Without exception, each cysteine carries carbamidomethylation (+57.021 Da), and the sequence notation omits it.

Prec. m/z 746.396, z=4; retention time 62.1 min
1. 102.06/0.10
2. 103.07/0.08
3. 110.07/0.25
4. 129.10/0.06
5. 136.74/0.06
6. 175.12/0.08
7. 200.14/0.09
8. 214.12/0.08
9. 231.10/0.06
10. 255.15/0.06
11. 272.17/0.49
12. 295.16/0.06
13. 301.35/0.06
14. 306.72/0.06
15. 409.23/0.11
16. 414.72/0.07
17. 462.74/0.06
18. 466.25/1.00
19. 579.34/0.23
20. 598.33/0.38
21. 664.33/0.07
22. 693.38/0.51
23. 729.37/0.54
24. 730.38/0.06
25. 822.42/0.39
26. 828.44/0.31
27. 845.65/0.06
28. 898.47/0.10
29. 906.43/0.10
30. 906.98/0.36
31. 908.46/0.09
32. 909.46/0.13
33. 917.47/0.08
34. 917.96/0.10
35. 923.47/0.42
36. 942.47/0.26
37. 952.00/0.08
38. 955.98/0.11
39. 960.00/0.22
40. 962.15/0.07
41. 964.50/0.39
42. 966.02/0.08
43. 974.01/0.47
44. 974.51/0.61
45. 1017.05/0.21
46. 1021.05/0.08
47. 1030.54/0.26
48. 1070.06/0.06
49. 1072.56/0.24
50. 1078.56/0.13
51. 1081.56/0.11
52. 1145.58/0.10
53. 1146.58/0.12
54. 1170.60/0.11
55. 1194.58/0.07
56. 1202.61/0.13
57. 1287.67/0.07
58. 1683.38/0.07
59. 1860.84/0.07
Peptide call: VNRIDMVNLDGSYRVTLITENLGHPR
Assignment confidence: high
Modifications: none
Chemical formula: C128H212N40O40S
Monoisotopic mass: 2981.5505 Da
Intensity explained: 80%
Backbone bonds with an ion: 17 of 25
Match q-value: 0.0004
From protein: Low-density lipoprotein receptor-related protein 2 (LRP2, P98164)
Taxon: Homo sapiens
Measured neutral mass: 2981.555 Da
Residues whose order the peaks leave open: V1-N2, R3-D5, G11-T16
Fragment matches:
- immonium E, 102.06
- immonium H, 110.07
- y1, 175.12
- b2, 214.12
- internal TE, 231.10
- y2-NH3, 255.15
- y2, 272.17
- y3, 409.23
- b7++, 414.72
- b8-H2O++, 462.74
- y4, 466.25
- y5, 579.34
- b5, 598.33
- y6, 693.38
- b6, 729.37
- y7, 822.42
- b7, 828.44
- y16-NH3++, 898.47
- y8-NH3, 906.43
- y16++, 906.98
- b16-H2O++, 908.46
- b16++, 917.47
- y8, 923.47
- b8, 942.47
- y17-NH3++, 955.98
- y17++, 964.50
- b17++, 974.01
- b17++ iso1, 974.51
- y18++, 1021.05
- b18++, 1030.54
- b19-NH3++, 1072.56
- b20++, 1145.58
- b10, 1170.60
- b21++, 1202.61
- b23++, 1287.67

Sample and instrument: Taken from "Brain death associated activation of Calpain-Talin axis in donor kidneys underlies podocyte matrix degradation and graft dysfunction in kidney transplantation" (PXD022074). Derived from Homo sapiens. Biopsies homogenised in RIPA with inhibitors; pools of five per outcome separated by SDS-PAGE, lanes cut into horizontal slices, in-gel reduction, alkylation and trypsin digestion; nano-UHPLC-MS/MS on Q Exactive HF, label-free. Sample details: run type: fraction series; material: kidney cortex biopsy, pooled; fraction: gel slice 01. For digestion, trypsin was used. The spectra were recorded on Q Exactive HF.